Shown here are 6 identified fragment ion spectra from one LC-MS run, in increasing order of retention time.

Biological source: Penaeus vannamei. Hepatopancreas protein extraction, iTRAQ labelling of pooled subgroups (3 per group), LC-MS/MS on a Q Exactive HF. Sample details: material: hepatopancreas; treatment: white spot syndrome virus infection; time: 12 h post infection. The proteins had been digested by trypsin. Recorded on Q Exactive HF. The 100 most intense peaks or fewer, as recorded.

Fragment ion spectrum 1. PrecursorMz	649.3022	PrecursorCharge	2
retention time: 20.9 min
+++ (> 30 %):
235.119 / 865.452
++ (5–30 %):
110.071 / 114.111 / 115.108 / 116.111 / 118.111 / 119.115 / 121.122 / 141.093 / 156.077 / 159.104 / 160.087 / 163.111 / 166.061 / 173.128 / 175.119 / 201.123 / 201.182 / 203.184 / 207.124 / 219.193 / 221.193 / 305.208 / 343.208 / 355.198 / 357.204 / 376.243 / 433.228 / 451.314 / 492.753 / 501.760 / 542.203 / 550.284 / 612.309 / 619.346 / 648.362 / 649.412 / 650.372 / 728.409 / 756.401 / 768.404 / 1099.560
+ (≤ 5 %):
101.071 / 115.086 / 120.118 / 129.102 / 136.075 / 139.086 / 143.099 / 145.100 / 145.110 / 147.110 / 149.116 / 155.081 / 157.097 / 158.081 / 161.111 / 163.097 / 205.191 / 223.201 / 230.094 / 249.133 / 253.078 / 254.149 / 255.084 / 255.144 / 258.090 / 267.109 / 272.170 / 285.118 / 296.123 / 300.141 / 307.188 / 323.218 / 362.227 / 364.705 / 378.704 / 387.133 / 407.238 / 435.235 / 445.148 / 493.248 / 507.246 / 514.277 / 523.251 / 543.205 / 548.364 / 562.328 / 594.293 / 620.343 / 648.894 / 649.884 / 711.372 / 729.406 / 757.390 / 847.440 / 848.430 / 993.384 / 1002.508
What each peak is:
ion	m/z
imm. H	110.071
tag reporter	114.111
tag reporter	115.108
tag reporter	116.111
tag reporter	118.111
tag reporter	119.115
tag reporter	120.118
tag reporter	121.122
y1	156.077
y2-H2O	267.109
y2	285.118
tag ion	305.208
b1	376.243
b4²⁺	378.704
y3	445.148
b6²⁺	507.246
y4	542.203
y4 iso1	543.205
b2	562.328
b3	619.346
a4	728.409
a4 iso1	729.406
b4	756.401
Proposed peptide: (+304.21)-AWGHPC(+57.02)EH, 90%
Theoretical neutral mass: 1296.5976 Da; Source protein: Putative fibrillin-2-like (C7M84_002386, A0A3R7PW33); Organism: Penaeus vannamei; Observed mass: 1296.590 Da

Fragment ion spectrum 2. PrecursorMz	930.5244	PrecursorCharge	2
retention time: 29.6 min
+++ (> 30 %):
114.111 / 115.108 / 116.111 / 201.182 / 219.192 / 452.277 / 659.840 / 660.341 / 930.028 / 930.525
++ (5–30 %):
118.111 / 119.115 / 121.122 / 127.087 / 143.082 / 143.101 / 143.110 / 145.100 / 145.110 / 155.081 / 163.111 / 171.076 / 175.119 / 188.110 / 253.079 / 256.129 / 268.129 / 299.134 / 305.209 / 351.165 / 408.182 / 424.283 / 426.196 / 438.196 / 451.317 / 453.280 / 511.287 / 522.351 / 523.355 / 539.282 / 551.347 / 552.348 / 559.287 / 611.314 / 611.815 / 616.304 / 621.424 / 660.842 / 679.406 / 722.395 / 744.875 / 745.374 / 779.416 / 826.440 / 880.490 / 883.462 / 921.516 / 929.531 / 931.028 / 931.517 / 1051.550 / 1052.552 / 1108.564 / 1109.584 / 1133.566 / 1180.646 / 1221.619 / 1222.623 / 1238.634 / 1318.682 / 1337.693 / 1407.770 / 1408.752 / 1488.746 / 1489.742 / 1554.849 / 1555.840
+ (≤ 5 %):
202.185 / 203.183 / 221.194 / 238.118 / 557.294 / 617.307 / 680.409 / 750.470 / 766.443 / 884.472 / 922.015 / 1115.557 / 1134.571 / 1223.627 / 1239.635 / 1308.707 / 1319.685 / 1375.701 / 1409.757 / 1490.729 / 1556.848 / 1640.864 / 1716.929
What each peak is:
ion	m/z
tag reporter	114.111
tag reporter	115.108
tag reporter	116.111
tag reporter	118.111
tag reporter	119.115
tag reporter	121.122
a1	424.283
y1	451.317
b1	452.277
b1 iso1	453.280
y2	522.351
y2 iso1	523.355
b2	551.347
b2 iso1	552.348
y3	621.424
b3	679.406
b3 iso1	680.409
y4	750.470
b4	766.443
b5	880.490
prec-NH3²⁺	921.516
prec-NH3²⁺ iso1	922.015
prec²⁺	930.028
prec²⁺ iso1	930.525
prec²⁺ iso2	931.028
b7	1109.584
y8	1180.646
b8-NH3	1221.619
b8-NH3 iso1	1222.623
b8-NH3 iso2	1223.627
b8	1238.634
b8 iso1	1239.635
y9	1308.707
b9	1337.693
y10	1407.770
b10	1408.752
b10 iso1	1409.757
Proposed peptide: (+304.21)-FVQSNTQEVAK(+304.21) isolated at M+1, 99%
Theoretical neutral mass: 1858.0410 Da; Observed mass: 1859.034 Da (M+1 peak)

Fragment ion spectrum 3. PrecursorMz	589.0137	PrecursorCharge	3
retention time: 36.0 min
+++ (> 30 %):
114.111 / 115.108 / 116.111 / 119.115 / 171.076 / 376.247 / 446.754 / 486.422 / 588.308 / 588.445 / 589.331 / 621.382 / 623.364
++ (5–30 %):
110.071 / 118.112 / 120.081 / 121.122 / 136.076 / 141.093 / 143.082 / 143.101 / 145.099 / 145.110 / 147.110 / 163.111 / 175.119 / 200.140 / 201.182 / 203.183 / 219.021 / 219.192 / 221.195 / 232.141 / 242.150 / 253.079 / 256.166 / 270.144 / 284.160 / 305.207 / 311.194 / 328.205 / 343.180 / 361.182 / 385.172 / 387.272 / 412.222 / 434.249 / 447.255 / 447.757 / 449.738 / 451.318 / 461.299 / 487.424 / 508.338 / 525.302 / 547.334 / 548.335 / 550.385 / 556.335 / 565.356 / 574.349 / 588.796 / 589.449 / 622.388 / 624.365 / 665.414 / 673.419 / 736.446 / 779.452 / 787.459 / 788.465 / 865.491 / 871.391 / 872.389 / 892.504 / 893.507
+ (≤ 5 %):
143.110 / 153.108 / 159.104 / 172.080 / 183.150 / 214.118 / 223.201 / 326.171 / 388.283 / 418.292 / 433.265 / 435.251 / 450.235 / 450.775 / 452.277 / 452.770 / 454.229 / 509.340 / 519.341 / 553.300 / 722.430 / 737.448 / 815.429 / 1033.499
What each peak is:
ion	m/z
tag reporter	114.111
tag reporter	115.108
tag reporter	116.111
tag reporter	118.112
tag reporter	119.115
tag reporter	121.122
b1	376.247
y2	550.385
b3-H2O	556.335
b3	574.349
y3	665.414
b4	673.419
y4	736.446
y4 iso1	737.448
b5	787.459
b5 iso1	788.465
y5	865.491
Proposed peptide: (+304.21)-APTVNIEADK(+304.21)V, 90%
Theoretical neutral mass: 1764.0243 Da; Source protein: p23 (G8EEE0); Organism: Penaeus vannamei; Observed mass: 1764.019 Da

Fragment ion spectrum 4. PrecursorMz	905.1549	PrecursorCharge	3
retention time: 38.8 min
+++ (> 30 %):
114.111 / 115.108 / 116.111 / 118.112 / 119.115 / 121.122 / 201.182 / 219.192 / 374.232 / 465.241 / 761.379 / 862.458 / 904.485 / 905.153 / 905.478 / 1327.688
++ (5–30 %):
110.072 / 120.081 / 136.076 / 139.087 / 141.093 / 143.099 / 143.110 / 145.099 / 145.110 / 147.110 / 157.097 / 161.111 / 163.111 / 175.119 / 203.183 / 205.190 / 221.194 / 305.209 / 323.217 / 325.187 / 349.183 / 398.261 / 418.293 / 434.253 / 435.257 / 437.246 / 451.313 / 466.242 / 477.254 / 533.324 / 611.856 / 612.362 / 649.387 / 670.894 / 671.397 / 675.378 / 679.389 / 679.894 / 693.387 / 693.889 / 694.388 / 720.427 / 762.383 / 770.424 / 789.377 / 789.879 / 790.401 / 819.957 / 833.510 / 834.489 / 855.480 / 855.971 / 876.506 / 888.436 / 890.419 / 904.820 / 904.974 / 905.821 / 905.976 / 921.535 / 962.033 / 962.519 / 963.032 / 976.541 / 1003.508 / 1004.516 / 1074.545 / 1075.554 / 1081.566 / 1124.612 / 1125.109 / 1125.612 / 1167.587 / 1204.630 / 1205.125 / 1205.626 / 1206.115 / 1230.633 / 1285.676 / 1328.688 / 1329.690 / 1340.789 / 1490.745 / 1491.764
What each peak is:
ion	m/z
tag reporter	114.111
tag reporter	115.108
tag reporter	116.111
tag reporter	118.112
tag reporter	119.115
tag reporter	121.122
imm. Y	136.076
y1	175.119
int(PGVA)	325.187
y3	349.183
a1	437.246
b1	465.241
b1 iso1	466.242
b5²⁺	611.856
b5²⁺ iso1	612.362
b3	675.378
b6²⁺	693.387
b6²⁺ iso1	693.889
b6²⁺ iso2	694.388
y7	761.379
y7 iso1	762.383
b8²⁺	770.424
b4	790.401
b9²⁺	819.957
b10²⁺	855.480
y8	890.419
prec³⁺	904.820
prec³⁺ iso1	905.153
int(PIDK(+304.21)Y)	921.535
y15²⁺	962.033
b12²⁺	976.541
y9	1003.508
y9 iso1	1004.516
y10	1074.545
y10 iso1	1075.554
y18²⁺	1124.612
y18²⁺ iso1	1125.109
y18²⁺ iso2	1125.612
y12	1230.633
y13	1327.688
y13 iso1	1328.688
y13 iso2	1329.690
y14	1490.745
Proposed peptide: (+304.21)-C(+57.02)PIDK(+304.21)YPGVAIEPVTDSSR isolated at M+1, 99%
Theoretical neutral mass: 2711.4414 Da; Source protein: Putative NECAP-like protein (C7M84_025135, A0A423TZ39); Organism: Penaeus vannamei; Observed mass: 2712.443 Da (M+1 peak)

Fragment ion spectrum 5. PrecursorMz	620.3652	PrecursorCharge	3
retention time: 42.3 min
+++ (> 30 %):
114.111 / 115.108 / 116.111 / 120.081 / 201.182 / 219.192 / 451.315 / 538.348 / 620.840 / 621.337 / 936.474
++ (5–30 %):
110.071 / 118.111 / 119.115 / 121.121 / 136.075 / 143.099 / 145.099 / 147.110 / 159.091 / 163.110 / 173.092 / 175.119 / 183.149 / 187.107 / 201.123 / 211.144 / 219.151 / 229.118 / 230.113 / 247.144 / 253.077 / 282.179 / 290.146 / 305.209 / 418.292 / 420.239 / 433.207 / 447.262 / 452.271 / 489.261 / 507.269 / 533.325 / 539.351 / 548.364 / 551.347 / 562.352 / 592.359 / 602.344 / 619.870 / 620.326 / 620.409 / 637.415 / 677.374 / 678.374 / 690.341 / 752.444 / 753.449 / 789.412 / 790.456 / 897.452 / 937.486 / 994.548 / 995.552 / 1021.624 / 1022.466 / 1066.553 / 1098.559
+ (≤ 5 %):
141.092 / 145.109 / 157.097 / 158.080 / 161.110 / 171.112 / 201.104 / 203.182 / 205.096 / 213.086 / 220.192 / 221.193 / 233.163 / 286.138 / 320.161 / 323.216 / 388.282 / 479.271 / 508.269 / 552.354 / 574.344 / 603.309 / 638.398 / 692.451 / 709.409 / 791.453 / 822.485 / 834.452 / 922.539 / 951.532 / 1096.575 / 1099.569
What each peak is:
ion	m/z
tag reporter	114.111
tag reporter	115.108
tag reporter	116.111
tag reporter	118.111
tag reporter	119.115
tag reporter	121.121
int(GID)	286.138
tag ion	305.209
int(DIFG)	433.207
y1	451.315
b6-NH3²⁺	489.261
y2	538.348
y2 iso1	539.351
b2	562.352
b8-NH3²⁺	603.309
y3	637.415
b3	677.374
b3 iso1	678.374
y4	752.444
y4 iso1	753.449
b4	790.456
b4 iso1	791.453
y6	922.539
b6	994.548
b6 iso1	995.552
Proposed peptide: K(+304.21)EDIFGIDVSK(+304.21), 95%
Theoretical neutral mass: 1858.0661 Da; Source protein: Uncharacterized protein (C7M84_015402, A0A3R7MP64); Organism: Penaeus vannamei; Observed mass: 1858.074 Da

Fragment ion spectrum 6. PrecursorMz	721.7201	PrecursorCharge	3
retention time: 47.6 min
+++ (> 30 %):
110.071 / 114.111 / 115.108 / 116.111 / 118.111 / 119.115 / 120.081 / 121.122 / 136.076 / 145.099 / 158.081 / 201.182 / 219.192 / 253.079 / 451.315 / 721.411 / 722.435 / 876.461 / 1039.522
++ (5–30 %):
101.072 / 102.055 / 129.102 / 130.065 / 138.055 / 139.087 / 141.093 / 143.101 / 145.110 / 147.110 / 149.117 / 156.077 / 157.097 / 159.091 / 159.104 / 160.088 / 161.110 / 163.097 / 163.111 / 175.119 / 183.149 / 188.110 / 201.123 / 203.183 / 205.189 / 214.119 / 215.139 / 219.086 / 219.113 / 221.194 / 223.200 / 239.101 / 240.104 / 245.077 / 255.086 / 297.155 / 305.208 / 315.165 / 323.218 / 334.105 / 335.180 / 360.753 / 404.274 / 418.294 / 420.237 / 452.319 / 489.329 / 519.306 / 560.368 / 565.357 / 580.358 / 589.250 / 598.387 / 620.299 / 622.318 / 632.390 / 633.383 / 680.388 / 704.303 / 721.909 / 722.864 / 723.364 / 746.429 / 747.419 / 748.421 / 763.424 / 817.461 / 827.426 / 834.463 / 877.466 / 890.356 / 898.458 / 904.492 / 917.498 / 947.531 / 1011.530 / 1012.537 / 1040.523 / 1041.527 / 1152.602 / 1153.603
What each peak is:
ion	m/z
imm. E	102.055
tag reporter	114.111
tag reporter	115.108
tag reporter	116.111
tag reporter	118.111
tag reporter	119.115
tag reporter	121.122
imm. Y	136.076
b1	420.237
y1	451.315
y1 iso1	452.319
b2	519.306
y2	580.358
b3	632.390
b4	747.419
b4 iso1	748.421
b5	876.461
b5 iso1	877.466
a6	1011.530
a6 iso1	1012.537
b6	1039.522
b6 iso1	1040.523
b6 iso2	1041.527
b7	1152.602
b7 iso1	1153.603
Proposed peptide: (+304.21)-DVIDEYLIAMDEK(+304.21) isolated at M+1, 99%
Theoretical neutral mass: 2161.1438 Da; Observed mass: 2162.138 Da (M+1 peak)